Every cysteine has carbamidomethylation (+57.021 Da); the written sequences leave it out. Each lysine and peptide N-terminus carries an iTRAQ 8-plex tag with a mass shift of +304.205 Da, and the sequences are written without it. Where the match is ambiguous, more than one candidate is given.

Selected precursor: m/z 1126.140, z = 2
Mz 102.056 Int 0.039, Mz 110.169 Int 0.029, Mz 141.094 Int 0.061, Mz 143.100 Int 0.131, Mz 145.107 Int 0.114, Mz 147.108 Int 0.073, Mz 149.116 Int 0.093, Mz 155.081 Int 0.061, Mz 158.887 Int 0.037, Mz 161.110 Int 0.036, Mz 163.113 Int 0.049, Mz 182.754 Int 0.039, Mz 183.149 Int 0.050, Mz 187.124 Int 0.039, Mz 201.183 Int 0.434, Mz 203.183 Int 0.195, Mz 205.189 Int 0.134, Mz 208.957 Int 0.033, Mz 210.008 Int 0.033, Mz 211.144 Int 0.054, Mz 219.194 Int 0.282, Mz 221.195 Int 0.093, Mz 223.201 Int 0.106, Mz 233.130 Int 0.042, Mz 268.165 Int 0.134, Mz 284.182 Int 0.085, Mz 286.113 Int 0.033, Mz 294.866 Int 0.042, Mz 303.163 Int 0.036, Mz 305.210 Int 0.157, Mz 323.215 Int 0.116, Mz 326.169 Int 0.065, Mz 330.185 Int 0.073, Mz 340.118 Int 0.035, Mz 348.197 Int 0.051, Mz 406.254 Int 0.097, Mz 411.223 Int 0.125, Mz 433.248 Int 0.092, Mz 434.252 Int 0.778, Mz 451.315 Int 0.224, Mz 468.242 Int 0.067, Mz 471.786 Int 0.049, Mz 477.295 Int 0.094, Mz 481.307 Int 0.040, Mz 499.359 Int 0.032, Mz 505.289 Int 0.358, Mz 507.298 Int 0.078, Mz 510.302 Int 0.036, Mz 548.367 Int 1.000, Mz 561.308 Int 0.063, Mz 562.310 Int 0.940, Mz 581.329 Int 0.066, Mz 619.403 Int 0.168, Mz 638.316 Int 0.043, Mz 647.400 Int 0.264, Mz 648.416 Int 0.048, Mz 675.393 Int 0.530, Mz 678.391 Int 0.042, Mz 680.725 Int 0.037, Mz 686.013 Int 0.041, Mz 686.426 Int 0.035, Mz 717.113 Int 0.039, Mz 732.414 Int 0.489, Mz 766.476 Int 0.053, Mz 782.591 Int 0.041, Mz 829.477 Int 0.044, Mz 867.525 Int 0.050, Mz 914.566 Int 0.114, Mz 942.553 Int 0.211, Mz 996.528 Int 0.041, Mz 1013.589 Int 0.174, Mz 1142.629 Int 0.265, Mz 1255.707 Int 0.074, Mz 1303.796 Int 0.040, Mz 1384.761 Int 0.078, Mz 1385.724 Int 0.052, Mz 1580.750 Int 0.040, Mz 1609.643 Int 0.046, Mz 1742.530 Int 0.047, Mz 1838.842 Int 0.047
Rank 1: EAGIGPLAELETFAPK
Estimated confidence: confident
Modifications: only the fixed ones
Elemental formula: C89[13C]14H167N23[15N]2O30
Matched intensity: 62%
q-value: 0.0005
Source protein: GLNA, glutamine synthase (GLNA, B7G6Q6)
Species: Phaeodactylum tricornutum
Measured neutral mass: 2250.265 Da
Residues whose order the peaks leave open: P6-L7
Peak identities: [(451.315, "y1"), (548.367, "y2"), (619.403, "y3"), (766.476, "y4"), (867.525, "y5"), (434.252, "b1"), (505.289, "b2"), (562.310, "b3"), (675.393, "b4"), (732.414, "b5"), (942.553, "b7"), (1013.589, "b8"), (1142.629, "b9"), (1255.707, "b10"), (1384.761, "b11"), (406.254, "a1"), (477.295, "a2"), (647.400, "a4"), (155.081, "GP internal"), (183.149, "PL-CO internal"), (211.144, "PL internal"), (268.165, "IGP internal"), (411.223, "PLAE internal"), (305.210, "tag ion")]

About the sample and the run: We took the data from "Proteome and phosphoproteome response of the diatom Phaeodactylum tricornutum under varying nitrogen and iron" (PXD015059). The material is from Phaeodactylum tricornutum. The sample: material: cells. The digesting enzyme was trypsin. Instrument | LTQ Orbitrap Velos.